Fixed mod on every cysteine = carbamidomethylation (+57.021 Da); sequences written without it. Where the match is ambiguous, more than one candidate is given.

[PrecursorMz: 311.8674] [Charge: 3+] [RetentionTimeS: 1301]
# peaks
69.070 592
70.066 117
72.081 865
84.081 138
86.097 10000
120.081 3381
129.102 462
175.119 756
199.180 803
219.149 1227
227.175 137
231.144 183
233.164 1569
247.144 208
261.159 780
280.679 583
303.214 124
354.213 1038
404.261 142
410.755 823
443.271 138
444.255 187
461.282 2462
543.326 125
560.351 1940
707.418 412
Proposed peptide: ILFVGTKR
Est. probability: 0.99
Alternative assignments: none in contention
Monoisotopic mass: 932.5807 Da
Backbone bonds with an ion: 7 of 7
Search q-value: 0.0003
Precursor neutral mass: 932.580 Da
Annotation:
immonium V 72.081
immonium K-NH3 84.081
immonium L/I 86.097
immonium F 120.081
y1 175.119
a2 199.180
internal FV-CO 219.149
b2 227.175
y4++ 231.144
internal LF-CO 233.164
internal FV 247.144
internal LF 261.159
y5++ 280.679
y2 303.214
y6++ 354.213
y3 404.261
y7++ 410.755
y4-H2O 443.271
y4-NH3 444.255
y4 461.282
y5-NH3 543.326
y5 560.351
y6 707.418

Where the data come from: The sample: method: data-dependent acquisition. Protein cleavage by trypsin. Peptide fragmentation: HCD.